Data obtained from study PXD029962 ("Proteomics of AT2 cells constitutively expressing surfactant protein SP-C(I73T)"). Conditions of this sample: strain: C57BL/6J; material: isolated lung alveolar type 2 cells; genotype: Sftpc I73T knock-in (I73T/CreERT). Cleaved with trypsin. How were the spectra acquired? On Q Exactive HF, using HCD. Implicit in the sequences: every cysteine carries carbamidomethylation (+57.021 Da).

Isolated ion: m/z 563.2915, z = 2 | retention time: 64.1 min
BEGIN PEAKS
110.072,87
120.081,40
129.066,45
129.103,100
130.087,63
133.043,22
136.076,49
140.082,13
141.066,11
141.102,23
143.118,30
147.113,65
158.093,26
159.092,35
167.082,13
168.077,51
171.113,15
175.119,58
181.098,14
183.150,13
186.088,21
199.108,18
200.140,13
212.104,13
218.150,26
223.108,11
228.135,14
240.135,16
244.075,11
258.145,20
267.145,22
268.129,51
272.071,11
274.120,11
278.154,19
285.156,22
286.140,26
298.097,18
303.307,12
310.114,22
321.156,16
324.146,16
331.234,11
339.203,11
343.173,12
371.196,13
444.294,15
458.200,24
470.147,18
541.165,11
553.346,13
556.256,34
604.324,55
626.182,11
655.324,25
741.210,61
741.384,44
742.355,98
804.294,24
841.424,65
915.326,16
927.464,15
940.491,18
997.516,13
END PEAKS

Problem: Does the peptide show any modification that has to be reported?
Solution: No modification to report.

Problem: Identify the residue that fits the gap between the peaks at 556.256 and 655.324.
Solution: A difference of 99.068 is observed; it matches valine (V), residue mass 99.068.

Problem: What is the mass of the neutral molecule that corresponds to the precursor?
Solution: The neutral mass is 1124.568 Da, from (m/z − 1.00728) × 2.

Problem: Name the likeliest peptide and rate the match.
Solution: {"QGVVSVMSYR": "99%"}

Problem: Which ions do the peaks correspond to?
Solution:
mz,ion
136.08,immonium Y
158.09,a2
168.08,b2-H2O
175.12,y1
186.09,b2
267.15,b3-H2O
268.13,b3-NH3
285.16,b3
321.16,y2-NH3
556.26,y4
655.32,y5
742.36,y6
841.42,y7
940.49,y8
997.52,y9

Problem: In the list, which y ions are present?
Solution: y1, y4, y5, y6, y7, y8 and y9.

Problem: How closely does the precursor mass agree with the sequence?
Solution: Theoretical m/z = 563.2897, thus error = +3.2 ppm.

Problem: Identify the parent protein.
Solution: Complement C5 (C5, P06684), residues 1055 to 1064.

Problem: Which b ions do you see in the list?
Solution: b2 and b3.